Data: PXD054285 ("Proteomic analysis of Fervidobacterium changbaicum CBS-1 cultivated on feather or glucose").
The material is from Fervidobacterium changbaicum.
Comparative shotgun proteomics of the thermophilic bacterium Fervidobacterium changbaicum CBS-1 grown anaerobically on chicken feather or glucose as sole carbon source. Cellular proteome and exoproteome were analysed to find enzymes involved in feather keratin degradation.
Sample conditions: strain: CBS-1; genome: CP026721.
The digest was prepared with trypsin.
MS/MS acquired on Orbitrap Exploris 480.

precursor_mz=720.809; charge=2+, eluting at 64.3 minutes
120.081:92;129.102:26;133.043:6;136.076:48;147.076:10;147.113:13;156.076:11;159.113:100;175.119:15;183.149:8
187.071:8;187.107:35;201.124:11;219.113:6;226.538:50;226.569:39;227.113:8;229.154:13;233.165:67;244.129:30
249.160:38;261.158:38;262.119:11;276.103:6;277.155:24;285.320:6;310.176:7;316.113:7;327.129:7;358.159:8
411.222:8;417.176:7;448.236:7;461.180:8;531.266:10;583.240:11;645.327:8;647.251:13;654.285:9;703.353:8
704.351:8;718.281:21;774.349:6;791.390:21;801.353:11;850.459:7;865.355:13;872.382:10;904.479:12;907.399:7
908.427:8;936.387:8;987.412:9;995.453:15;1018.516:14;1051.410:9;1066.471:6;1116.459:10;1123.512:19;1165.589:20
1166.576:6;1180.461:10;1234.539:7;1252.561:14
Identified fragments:
120.081,Imm-F
156.076,y1
227.113,y2
233.165,a2
261.158,b2
316.113,int(EDA)
358.159,int(LED)
461.180,y4
647.251,y6
654.285,y7-64
718.281,y7
801.353,y8-64
865.355,y8
872.382,y9-64
936.387,y9
987.412,y10-64
1051.410,y10
1116.459,y11-64
1180.461,y11
Peptide candidates:
* FLEDAFAGESM[+15.9949]AH [very strong]
Elemental formula: C63H89N15O22S; Calculated monoisotopic mass: 1439.6027 Da; Matched intensity: 33%; Cleavages seen: 9 of 12; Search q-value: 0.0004; From protein: Rubrerythrin (CBS1_00155, A0ABX5QPG5); Cleavage: one end was not made by the enzyme